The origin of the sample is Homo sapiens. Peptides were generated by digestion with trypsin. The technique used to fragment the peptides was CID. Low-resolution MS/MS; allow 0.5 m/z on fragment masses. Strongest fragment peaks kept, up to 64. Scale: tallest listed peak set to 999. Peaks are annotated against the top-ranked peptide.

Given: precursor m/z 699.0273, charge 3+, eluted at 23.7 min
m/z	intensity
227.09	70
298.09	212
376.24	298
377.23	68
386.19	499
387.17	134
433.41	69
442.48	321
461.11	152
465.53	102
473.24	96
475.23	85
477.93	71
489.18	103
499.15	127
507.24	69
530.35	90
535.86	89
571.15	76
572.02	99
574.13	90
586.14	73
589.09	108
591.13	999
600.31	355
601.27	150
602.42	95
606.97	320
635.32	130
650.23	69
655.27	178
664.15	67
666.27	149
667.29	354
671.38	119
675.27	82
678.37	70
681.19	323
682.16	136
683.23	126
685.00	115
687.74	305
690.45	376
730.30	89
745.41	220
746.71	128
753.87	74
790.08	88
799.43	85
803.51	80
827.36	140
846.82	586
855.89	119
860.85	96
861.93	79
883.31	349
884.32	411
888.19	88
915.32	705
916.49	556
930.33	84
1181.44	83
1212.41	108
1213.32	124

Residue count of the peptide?
It contains 17 residues.

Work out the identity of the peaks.
- 386.19: y4
- 499.15: y5 +L
- 600.31: y6 +T
- 883.31: y8 +PW
- 442.48: y8++
- 477.93: y9++ +A
- 591.13: y11++ +PE
- 730.30: b4
- 915.32: b6 +GQ
- 571.15: b8++ +PE
- 1212.41: b9 +A
- 606.97: b9++
- 855.89: b13++
- 433.41: y8-H2O++
- 803.51: y15-H2O++
- 655.27: b10++ or y12++
- 387.17: y4 M+1

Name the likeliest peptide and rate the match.
#1 (tmt)-EIEEGQPEAPWTLPGGR | 99%

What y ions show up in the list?
y4, y5, y6, y8, y9 and y11.

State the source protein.
Protein scribble homolog (SCRIB, Q14160), residues 583 to 599.